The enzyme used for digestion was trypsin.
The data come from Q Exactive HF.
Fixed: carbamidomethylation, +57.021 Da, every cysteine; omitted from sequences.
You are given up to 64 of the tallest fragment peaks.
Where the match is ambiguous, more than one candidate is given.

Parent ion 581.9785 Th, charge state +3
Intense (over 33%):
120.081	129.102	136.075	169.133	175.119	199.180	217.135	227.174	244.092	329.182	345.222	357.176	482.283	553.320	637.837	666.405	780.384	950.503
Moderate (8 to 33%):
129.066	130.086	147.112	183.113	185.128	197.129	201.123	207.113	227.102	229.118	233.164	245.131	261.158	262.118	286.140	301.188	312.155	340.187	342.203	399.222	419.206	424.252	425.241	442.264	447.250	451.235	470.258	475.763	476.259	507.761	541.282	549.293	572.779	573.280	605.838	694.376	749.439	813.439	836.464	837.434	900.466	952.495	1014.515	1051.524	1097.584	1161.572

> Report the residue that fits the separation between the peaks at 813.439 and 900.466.
The residue matching the gap of 87.027 is serine (S), residue mass 87.032.

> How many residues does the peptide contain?
Number of residues: 16.

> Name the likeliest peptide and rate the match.
AGDLLIFNSM(ox)LAHGIR
Conf.: 0.99

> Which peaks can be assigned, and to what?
{"120.081": "F immonium", "129.066": "b2", "175.119": "y1", "244.092": "b3", "286.140": "int GDL", "329.182": "a4", "342.203": "int DLL", "345.222": "y3", "357.176": "b4", "399.222": "int GDLL", "442.264": "a5", "470.258": "b5", "475.763": "y9-CH4SO++", "482.283": "y4", "507.761": "y9++", "553.320": "y5", "572.779": "y10-NH3++", "573.280": "y10-NH3++ isotope", "605.838": "y11-CH4SO++", "637.837": "y11++", "666.405": "y6", "694.376": "y12++", "749.439": "y7-CH4SO", "813.439": "y7", "900.466": "y8", "1014.515": "y9", "1097.584": "y10-CH4SO", "1161.572": "y10"}